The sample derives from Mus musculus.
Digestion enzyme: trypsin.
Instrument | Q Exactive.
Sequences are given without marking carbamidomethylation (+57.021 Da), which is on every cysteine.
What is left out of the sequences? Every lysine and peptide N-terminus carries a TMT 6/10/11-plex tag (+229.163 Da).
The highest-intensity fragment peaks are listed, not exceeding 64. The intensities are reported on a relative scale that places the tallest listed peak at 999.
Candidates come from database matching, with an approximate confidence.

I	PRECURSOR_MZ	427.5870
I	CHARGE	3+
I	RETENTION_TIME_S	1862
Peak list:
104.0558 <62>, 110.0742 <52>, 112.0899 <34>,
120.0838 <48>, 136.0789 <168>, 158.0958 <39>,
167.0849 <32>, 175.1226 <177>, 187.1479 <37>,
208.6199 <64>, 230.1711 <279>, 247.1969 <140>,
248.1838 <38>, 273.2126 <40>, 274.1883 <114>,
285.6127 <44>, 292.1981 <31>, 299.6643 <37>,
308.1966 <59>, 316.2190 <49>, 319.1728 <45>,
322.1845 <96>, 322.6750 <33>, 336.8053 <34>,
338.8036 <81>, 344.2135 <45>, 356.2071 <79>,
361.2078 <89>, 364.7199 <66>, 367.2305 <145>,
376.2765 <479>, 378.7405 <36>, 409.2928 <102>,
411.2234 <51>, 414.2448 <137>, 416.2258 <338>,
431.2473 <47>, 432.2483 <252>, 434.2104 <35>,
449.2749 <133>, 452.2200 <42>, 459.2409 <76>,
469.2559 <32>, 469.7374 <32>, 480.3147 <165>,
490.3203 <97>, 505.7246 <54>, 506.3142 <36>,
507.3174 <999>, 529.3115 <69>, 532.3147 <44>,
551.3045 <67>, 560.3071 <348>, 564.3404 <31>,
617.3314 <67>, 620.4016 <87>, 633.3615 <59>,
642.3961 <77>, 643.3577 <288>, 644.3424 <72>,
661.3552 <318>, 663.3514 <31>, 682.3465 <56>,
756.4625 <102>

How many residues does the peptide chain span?
Residue count: 7.

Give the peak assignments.
376.2765 -> y1, 507.3174 -> y2, 620.4016 -> y3, 361.2078 -> b1, 432.2483 -> b2, 560.3071 -> b3, 661.3552 -> b4, 532.3147 -> a3, 633.3615 -> a4, 230.1711 -> intact tag

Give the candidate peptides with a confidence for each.
MAQTIMK
Probability correct: 99%

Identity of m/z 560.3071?
The ion b3 accounts for m/z 560.3071: the first 3 residues (MAQ), charge 1+.